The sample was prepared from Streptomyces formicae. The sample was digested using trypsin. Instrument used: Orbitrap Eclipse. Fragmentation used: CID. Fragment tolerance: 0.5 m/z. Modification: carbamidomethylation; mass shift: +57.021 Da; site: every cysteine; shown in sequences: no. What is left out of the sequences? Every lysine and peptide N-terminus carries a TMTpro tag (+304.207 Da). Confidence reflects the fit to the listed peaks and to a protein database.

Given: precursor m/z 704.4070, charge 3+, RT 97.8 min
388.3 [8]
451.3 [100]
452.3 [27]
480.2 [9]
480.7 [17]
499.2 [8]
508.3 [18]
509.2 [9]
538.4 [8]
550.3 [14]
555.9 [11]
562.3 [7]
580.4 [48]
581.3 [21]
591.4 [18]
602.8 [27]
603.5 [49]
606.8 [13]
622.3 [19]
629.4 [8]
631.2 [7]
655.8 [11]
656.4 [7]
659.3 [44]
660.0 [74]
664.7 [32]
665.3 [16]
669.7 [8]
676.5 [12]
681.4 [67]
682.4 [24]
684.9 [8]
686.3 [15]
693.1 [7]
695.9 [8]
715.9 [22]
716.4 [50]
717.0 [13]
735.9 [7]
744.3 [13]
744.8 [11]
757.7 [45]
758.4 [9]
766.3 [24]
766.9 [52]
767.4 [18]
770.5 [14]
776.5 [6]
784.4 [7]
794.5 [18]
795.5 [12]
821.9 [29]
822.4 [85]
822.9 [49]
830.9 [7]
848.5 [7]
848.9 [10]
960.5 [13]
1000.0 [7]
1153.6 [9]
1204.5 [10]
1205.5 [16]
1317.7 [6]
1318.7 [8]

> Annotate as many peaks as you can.
y1 451.3, y2 580.4, y3 681.4, y4 794.5, b6 960.5, b6^2 480.7, b7^2 538.4, b8 1204.5, b8^2 602.8, b9 1317.7, b9^2 659.3, b10^2 716.4, b11^2 766.9, b12^2 830.9, y2-H2O 562.3, y4-H2O 776.5, b11-H2O^2 757.7, b12-H2O^2 821.9, y1 isotope 452.3, y2 isotope 581.3, y3 isotope 682.4

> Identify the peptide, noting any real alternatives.
LDLSNIDEIITEK
Estimated confidence: 99%

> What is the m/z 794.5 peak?
At m/z 794.5: y4, corresponding to the last 4 residues (ITEK), charge 1+.